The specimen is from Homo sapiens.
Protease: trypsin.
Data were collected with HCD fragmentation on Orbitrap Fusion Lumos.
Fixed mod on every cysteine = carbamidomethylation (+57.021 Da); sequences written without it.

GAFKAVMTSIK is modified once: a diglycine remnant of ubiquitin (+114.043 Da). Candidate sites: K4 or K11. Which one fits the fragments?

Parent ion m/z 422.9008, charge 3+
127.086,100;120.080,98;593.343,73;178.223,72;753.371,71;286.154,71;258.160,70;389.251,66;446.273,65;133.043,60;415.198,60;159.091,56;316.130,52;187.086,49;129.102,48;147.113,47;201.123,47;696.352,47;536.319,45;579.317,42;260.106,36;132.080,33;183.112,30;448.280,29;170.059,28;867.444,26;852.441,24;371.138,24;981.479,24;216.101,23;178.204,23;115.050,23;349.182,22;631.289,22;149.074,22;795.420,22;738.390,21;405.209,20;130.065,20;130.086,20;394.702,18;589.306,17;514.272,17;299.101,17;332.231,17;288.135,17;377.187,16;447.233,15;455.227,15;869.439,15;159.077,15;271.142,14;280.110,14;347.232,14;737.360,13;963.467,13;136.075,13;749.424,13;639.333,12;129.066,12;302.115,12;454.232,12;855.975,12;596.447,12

Site assignment: K4 (GAFK(gg)AVMTSIK). The ions y1 at 147.113, y4 at 448.280 and y5 at 579.317 fit K4 and not K11.

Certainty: almost certain
Explained peaks: 120.080 = Imm-F | 129.066 = b2 | 129.102 = y1-H2O | 130.086 = y1-NH3 | 147.113 = y1 | 286.154 = b5-H2O++ | 347.232 = y3 | 448.280 = y4 | 579.317 = y5 | 589.306 = b5 | 749.424 = y7